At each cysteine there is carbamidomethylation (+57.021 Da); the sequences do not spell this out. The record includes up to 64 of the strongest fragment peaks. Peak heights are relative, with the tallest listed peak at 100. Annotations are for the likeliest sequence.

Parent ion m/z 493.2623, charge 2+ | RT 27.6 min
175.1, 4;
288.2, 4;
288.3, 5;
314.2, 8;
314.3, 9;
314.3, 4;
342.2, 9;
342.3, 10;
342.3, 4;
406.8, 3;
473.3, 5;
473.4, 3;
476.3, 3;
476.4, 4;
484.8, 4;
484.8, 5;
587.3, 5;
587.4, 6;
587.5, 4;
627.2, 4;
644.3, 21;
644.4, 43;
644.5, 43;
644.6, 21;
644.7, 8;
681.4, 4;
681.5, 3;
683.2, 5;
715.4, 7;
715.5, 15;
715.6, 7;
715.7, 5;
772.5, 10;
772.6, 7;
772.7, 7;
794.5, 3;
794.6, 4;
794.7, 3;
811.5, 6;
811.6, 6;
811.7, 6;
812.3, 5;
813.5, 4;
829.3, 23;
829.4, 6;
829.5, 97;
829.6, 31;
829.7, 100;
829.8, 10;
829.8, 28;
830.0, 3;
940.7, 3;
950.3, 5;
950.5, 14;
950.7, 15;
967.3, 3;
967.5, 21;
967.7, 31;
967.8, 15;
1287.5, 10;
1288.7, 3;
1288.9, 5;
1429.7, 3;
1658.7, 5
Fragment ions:
y1: 175.1
y2: 288.3
b5: 342.3
y4: 473.3
y5: 587.4
y6: 644.4
b9-NH3: 681.4
y7: 715.5
y8: 772.5
b10-NH3: 794.6
b10: 811.6
y9: 829.7
Best candidate: GVGGAGNNAIR 0.90
Elemental formula: C39H68N16O14
Backbone bonds with an ion: 8 of 10
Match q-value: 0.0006
Peptide ends: one end was not made by the enzyme
Stretches of unproven order: G1-V2, N8-A9

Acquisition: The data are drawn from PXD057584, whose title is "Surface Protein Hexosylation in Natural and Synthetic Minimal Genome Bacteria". Species listed for the study: Mycoplasmoides genitalium G37 and Mycoplasma mycoides subsp. capri str. GM12. Sample conditions: strain: JCVI-Syn3A; material: membrane-enriched cell fraction; genotype: synthetic minimal genome; medium: SP4 medium with 3 mg/mL maltose; time: stationary phase; extract: trypsin/Lys-C digest, C18 cleanup. The protease here was trypsin. Run on LTQ Orbitrap Velos Pro. Fragments were measured at unit resolution, so match them within 0.5 m/z.